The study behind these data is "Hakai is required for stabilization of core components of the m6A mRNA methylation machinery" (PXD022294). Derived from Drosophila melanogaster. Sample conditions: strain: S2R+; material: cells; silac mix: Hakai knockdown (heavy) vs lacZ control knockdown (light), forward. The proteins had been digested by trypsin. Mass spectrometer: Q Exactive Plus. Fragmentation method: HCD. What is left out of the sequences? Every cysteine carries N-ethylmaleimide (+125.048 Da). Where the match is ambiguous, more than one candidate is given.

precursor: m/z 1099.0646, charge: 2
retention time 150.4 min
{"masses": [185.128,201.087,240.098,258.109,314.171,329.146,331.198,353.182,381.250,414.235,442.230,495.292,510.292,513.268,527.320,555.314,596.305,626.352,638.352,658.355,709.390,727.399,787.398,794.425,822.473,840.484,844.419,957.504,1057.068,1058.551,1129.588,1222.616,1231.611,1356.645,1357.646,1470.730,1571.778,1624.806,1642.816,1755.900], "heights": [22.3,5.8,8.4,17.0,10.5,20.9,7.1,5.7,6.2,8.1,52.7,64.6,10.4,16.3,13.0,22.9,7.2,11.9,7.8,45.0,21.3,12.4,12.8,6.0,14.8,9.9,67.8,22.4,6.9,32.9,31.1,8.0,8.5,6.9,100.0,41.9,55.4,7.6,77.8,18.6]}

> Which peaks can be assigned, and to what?
495.29 y4, 658.36 y5 +Y, 787.40 y6 +E, 844.42 y7 +G, 957.50 y8 +L, 1058.55 y9 +T, 1129.59 y10 +A, 1357.65 y11 +C, 1470.73 y12 +L, 1571.78 y13 +T, 1642.82 y14 +A, 1755.90 y15 +I, 185.13 b2 +IA, 314.17 b3 +E, 442.23 b4 +Q, 555.31 b5 +I, 626.35 b6 +A, 727.40 b7 +T, 840.48 b8 +L, 1624.81 y14-H2O, 709.39 b7-H2O, 822.47 b8-H2O, 1222.62 b11-H2O, 414.24 a4, 527.32 a5, 201.09 int(AE), 240.10 int(EQ-H2O), 258.11 int(EQ), 329.15 int(AEQ)

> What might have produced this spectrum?
IAEQIATLCATLGEYPNVR[Label:13C(6)15N(4)]
P(correct): 99%